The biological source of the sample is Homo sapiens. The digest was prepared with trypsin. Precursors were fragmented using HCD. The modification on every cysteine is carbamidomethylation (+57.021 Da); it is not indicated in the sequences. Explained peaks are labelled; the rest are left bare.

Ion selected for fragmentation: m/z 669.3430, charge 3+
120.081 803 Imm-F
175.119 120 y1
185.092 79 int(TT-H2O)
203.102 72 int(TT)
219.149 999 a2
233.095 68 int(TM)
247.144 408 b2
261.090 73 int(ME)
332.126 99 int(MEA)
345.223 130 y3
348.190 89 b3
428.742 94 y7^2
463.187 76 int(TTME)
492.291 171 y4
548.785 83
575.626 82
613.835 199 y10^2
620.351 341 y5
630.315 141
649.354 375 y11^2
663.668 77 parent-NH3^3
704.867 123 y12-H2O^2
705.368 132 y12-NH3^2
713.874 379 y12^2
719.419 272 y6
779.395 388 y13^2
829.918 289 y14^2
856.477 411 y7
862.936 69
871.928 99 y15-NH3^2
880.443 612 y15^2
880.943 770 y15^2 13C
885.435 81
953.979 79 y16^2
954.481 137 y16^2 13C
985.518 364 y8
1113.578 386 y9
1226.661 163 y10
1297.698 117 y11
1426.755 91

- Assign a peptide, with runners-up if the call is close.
  VFTTMEALQEHVQFGIR
ID confidence: 99%

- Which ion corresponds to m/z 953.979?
  The annotation at m/z 953.979 is y16^2, which stands for the last 16 residues (FTTMEALQEHVQFGIR), charge 2+.